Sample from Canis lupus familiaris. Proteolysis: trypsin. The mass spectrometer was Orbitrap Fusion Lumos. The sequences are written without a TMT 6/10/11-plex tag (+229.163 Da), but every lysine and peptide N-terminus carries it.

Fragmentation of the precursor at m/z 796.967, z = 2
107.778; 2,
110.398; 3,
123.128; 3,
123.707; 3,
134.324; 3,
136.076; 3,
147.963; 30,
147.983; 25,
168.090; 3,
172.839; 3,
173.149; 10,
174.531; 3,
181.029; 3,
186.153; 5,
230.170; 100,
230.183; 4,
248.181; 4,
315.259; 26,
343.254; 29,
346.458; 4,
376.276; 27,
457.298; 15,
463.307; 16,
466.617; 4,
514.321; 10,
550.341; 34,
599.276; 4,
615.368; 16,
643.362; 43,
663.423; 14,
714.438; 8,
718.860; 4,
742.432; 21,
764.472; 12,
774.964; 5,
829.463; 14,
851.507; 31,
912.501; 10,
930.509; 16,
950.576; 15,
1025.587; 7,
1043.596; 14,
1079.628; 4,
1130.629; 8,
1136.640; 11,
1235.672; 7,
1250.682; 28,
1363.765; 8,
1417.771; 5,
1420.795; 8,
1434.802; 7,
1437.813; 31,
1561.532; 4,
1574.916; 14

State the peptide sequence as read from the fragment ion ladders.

Precursor m/z 796.967, charge 2+, neutral mass 1591.919 Da.

y-ion series, C-terminus onward, starting at 19.018 (water plus a proton):
y1 376.276: +357.258 = K(+229.16)
y2 463.307: +87.031 = S
y3 550.341: +87.034 = S
y4 663.423: +113.082 = L/I
y5 764.472: +101.049 = T
y6 851.507: +87.035 = S
y7 950.576: +99.069 = V
y 1136.640: +186.064 = a mass that would fit W, or A + D, or E + G
y 1250.682: +114.042 = N
Gap from the last y ion to MH+: 342.24 = L/I with the terminal +229.16

b ions: N-terminus first, starting mass one proton (1.007):
b1 343.254: +342.247 = L/I with the terminal +229.16
b2 457.298: +114.044 = N
b3 514.321: +57.023 = G
b4 643.362: +129.041 = E
b5 742.432: +99.070 = V
b6 829.463: +87.031 = S
b7 930.509: +101.046 = T
b8 1043.596: +113.087 = L/I
b9 1130.629: +87.033 = S
From the last b ion to the whole peptide (MH+, less water): 444.29 = a mass that would fit K(+229.16) + S

The sequence assigned to this spectrum is INGEVSTISSK, and its computed mass is 1591.919 Da. The mass differences alone cannot distinguish L from I.

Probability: 99%
Peak identities: 376.276 y1 +K | 463.307 y2 +S | 550.341 y3 +S | 663.423 y4 +I | 764.472 y5 +T | 851.507 y6 +S | 950.576 y7 +V | 1136.640 y9 +GE | 1250.682 y10 +N | 343.254 b1 +I | 457.298 b2 +N | 514.321 b3 +G | 643.362 b4 +E | 742.432 b5 +V | 829.463 b6 +S | 930.509 b7 +T | 1043.596 b8 +I | 1130.629 b9 +S | 912.501 b7-H2O | 1025.587 b8-H2O | 315.259 a1 | 615.368 a4 | 714.438 a5 | 230.170 tag ion